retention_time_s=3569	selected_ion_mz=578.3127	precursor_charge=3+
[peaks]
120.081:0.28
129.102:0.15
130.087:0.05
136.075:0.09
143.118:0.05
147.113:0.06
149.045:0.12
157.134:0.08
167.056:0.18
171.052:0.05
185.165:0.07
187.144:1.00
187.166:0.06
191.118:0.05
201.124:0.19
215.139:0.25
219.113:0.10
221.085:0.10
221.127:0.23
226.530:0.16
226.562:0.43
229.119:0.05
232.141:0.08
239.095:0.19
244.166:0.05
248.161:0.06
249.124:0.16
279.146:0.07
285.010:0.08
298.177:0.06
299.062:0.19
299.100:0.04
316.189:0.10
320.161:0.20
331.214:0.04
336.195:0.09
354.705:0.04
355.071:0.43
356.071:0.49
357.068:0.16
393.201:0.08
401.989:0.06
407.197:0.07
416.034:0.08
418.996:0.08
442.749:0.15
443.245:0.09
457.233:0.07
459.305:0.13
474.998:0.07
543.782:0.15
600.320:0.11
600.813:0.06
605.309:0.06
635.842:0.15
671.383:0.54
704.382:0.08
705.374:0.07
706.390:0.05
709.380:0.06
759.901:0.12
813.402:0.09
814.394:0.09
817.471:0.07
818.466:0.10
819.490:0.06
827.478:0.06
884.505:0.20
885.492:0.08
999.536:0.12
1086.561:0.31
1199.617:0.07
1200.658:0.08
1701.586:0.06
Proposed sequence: TLTFALSDGGVPDKVGR
Probability correct: 99%
Calculated monoisotopic mass: 1731.9155 Da | Precursor mass error: +0.4 ppm | Backbone bonds with an ion: 12 of 16 | Source protein: Alanine--tRNA ligase (ALA1, S8E422) | Protein positions: 308-324
Assigned peaks: 120.081 = immonium F | 187.144 = a2 | 191.118 = int FA-CO | 201.124 = int LS | 215.139 = b2 | 219.113 = int FA | 221.127 = int TF-CO | 232.141 = y2 | 249.124 = int TF | 298.177 = b3-H2O | 316.189 = b3 | 320.161 = int TFA | 331.214 = y3 | 336.195 = y6^2 | 442.749 = y9^2 | 459.305 = y4 | 543.782 = y11^2 | 600.320 = y12^2 | 635.842 = y13^2 | 671.383 = y6 | 709.380 = y14^2 | 759.901 = y15^2 | 827.478 = y8 | 884.505 = y9 | 999.536 = y10 | 1086.561 = y11 | 1199.617 = y12

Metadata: organism=Fomitopsis pinicola. Enzymatic digestion was performed using trypsin. Instrument for these spectra: Orbitrap Exploris 480.